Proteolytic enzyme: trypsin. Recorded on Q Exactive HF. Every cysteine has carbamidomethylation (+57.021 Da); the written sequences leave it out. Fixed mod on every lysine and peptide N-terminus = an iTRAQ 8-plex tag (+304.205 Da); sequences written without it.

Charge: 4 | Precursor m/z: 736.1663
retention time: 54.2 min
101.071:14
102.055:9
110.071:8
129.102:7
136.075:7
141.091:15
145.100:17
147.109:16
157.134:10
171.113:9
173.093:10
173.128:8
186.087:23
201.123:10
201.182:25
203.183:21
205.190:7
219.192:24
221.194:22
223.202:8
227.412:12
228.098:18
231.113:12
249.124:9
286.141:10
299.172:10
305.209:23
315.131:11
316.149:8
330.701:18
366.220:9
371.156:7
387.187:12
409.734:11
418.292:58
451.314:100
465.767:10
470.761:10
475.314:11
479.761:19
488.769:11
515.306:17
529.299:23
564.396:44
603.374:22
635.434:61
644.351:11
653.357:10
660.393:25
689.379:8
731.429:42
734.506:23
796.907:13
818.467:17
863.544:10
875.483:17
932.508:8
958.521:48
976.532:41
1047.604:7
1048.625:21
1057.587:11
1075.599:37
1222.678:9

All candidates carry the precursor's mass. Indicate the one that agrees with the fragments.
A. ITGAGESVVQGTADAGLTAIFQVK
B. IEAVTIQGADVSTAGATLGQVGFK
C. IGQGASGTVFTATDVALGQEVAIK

C, namely IGQGASGTVFTATDVALGQEVAIK. Matched b and y ion counts: 2 for A, 2 for B and 16 for C.

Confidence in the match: 99%
Annotation: Q immonium 101.071; E immonium 102.055; int. VA 171.113; int. TA 173.093; int. TV-CO 173.128; int. GQ 186.087; int. TV 201.123; int. FT-H2O 231.113; int. FT 249.124; whole tag 305.209; int. GQE 315.131; int. TDV 316.149; int. ATDV 387.187; b1 418.292; y1 451.314; b2 475.314; y2 564.396; b3 603.374; y3 635.434; b4 660.393; b5 731.429; y4 734.506; b6 818.467; y5 863.544; b7 875.483; b8-H2O 958.521; b8 976.532; a9 1047.604; y7 1048.625; b9-H2O 1057.587; b9 1075.599; b10 1222.678